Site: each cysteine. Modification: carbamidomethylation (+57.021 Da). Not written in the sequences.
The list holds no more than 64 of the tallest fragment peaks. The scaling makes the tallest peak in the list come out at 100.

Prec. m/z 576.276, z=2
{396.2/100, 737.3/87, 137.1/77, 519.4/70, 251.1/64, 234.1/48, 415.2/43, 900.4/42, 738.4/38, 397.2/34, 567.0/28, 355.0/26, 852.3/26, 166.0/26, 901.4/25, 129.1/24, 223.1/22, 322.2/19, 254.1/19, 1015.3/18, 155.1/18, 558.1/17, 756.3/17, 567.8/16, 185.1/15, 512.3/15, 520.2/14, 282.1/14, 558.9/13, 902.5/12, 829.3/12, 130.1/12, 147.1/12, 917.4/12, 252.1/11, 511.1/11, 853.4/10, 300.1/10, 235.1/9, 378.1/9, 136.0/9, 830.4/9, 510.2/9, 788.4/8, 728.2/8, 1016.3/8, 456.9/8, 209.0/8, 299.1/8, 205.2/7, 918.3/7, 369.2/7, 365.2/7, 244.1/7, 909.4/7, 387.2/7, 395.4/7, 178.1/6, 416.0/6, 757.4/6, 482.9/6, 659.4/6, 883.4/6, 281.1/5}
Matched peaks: y_1 +R[Label:13C(6)15N(4)] 185.1, y_2 +N 299.1, y_3 +P 396.2, y_4 +D 511.1, y_6 +PE 737.3, y_6++ 369.2, y_7 +D 852.3, y_8 +Y 1015.3, b_2 +K[Label:13C(6)15N(2)]Y 300.1, b_3 +D 415.2, b_4 +P 512.3, b_6 +ED 756.3, y_2-H2O 281.1, y_3-H2O 378.1, a_3 387.2, b_2-H2O or y_2-NH3 282.1, immonium Y 136.0, y_3 iso1 397.2, b_3 iso1 416.0, y_6 iso1 738.4, b_6 iso1 757.4, y_8 iso1 1016.3
Hits:
#1 K[Label:13C(6)15N(2)]YDPEDPNR[Label:13C(6)15N(4)] (confidence 0.99)
Modifications: a heavy SILAC label on K1 and a heavy SILAC label on R9; Molecular formula: C36[13C]12H72N8[15N]6O18; Explained intensity: 39%; Cleavages seen: 8 of 8; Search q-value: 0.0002; Protein: Nucleolar GTP-binding protein 1 (NOG1, Q02892); Measured neutral mass: 1150.537 Da

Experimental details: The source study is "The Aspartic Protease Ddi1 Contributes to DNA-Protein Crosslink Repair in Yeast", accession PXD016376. Sample organism: Saccharomyces cerevisiae. The sample: material: chromatin fraction. The digestion used trypsin. Recorded with HCD fragmentation (instrument: Orbitrap Fusion). Fragment tolerance: 0.5 m/z.